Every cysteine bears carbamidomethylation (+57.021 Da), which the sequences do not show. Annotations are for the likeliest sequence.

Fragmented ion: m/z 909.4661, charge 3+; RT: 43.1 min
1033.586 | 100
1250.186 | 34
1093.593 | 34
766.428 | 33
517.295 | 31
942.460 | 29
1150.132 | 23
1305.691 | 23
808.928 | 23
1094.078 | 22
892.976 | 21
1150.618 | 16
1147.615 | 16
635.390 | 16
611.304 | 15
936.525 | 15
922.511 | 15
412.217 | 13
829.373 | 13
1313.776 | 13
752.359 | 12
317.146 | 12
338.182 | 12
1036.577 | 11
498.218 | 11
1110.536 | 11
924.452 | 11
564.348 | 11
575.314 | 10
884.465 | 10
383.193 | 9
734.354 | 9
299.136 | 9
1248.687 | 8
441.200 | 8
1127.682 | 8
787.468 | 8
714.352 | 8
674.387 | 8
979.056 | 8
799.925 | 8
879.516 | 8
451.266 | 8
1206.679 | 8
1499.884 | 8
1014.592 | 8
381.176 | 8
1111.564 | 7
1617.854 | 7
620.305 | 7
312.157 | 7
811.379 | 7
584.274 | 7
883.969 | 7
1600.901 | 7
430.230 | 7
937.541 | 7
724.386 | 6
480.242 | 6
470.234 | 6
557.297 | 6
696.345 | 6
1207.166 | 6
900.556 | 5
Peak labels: 1033.586 (y9), 766.428 (y6), 517.295 (y9²⁺), 942.460 (b9), 1305.691 (y12), 808.928 (y15²⁺), 892.976 (y17²⁺), 1147.615 (y10), 635.390 (y5), 936.525 (y8), 829.373 (b8), 338.182 (y2), 1110.536 (b11), 924.452 (b9-H2O), 564.348 (y4), 884.465 (y17-NH3²⁺), 383.193 (int IGPD), 1248.687 (y11), 441.200 (int PDID), 714.352 (b7), 799.925 (y15-H2O²⁺), 879.516 (y7), 451.266 (y3), 381.176 (int PAPD), 312.157 (int PDV), 811.379 (b8-H2O), 883.969 (y17-H2O²⁺), 480.242 (int PAPDV), 696.345 (b7-H2O)
Shortlist:
1. SMIGPDIDIPAPDVGTNPGIMALLYR | 99%
Elemental formula: C121H196N30O37S2 | Monoisotopic mass: 2725.3819 Da | Precursor error: -2.0 ppm | Explained intensity: 55% | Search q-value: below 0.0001 | Source protein: Glu/Leu/Phe/Val dehydrogenase family protein (MXAN_4327, Q1D4C2) | Protein positions: 205-230 | Organism: Myxococcus xanthus | Precursor neutral mass: 2725.376 Da
Looks chimeric with: TQSLINDINETSVSVLNLIVANKDK, 3+, precursor 910.16. Ions: 317.146 (b3), 430.230 (b4), 575.314 (y5), 674.387 (y6), 787.468 (y7), 900.556 (y8), 1014.592 (y9), 1127.682 (y10), 1313.776 (y12), 1499.884 (y14)

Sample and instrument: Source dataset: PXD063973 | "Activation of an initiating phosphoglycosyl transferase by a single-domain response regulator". Origin (species): Myxococcus xanthus DK 1622. Conditions of this sample: strain: DK1622 background; material: cells. Proteins were subjected to digestion with trypsin. Instrument = Orbitrap Exploris 480; fragmentation = HCD.